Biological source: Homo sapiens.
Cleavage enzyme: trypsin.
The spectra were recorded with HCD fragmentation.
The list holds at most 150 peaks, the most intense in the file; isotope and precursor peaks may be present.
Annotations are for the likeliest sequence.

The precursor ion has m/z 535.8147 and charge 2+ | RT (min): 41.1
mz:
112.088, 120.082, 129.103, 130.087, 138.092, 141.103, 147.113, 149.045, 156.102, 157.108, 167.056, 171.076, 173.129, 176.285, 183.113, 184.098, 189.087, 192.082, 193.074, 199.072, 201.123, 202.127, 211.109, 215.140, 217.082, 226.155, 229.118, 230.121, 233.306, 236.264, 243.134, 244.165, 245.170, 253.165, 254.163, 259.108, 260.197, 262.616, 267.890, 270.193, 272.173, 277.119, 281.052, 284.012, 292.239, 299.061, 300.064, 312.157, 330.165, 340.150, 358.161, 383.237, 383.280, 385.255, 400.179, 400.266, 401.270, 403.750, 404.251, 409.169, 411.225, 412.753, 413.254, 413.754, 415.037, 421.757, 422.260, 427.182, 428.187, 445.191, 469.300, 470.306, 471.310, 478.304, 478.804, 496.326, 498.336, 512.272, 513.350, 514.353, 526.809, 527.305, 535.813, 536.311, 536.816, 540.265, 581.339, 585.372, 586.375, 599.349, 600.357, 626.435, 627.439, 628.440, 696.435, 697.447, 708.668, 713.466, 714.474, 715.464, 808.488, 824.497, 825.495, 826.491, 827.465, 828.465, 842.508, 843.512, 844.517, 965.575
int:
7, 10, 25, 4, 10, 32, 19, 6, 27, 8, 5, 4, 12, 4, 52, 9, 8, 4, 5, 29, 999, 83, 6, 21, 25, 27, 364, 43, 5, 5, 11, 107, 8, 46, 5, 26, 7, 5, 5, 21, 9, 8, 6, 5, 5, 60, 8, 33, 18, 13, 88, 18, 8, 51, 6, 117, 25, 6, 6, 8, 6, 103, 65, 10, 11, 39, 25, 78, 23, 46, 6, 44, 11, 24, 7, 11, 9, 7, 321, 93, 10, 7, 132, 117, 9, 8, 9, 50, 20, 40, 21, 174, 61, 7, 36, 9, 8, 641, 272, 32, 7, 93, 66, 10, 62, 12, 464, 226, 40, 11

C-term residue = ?
Lysine (K)

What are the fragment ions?
mz,ion
147.113,y1
244.165,y2
400.266,y3
513.350,y4
626.435,y5
713.466,y6
842.508,y7
421.757,y7^2+
478.304,y8^2+
229.118,b2
358.161,b3
445.191,b4
827.465,b7
129.103,y1-H2O
130.087,y1-NH3
226.155,y2-H2O
383.237,y3-NH3
496.326,y4-NH3
696.435,y6-NH3
824.497,y7-H2O
412.753,y7-H2O^2+
211.109,b2-H2O
340.150,b3-H2O
427.182,b4-H2O
540.265,b5-H2O
201.123,a2
330.165,a3
526.809,precursor-H2O^2+
535.813,precursor^2+
189.087,internal ES-CO
199.072,internal ES-H2O
215.140,internal LE-CO
217.082,internal ES
243.134,internal LE
254.163,internal RP
270.193,internal IR
470.306,internal SIIR
112.088,immonium R-NH3
202.127,a2 13C
230.121,b2 13C
245.170,y2 13C
401.270,y3 13C
413.254,y7-H2O^2+ 13C
413.754,y7-H2O^2+ 13C2
422.260,y7^2+ 13C
428.187,b4-H2O 13C
471.310,internal SIIR 13C
478.804,y8^2+ 13C
514.353,y4 13C
536.311,precursor^2+ 13C
536.816,precursor^2+ 13C2
627.439,y5 13C
628.440,y5 13C2
714.474,y6 13C
825.495,y7-H2O 13C
828.465,b7 13C
843.512,y7 13C
844.517,y7 13C2

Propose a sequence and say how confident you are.
DLESIIRPK
Conf.: firm

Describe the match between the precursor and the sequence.
Theoretical m/z 535.8139; mass error +1.6 ppm.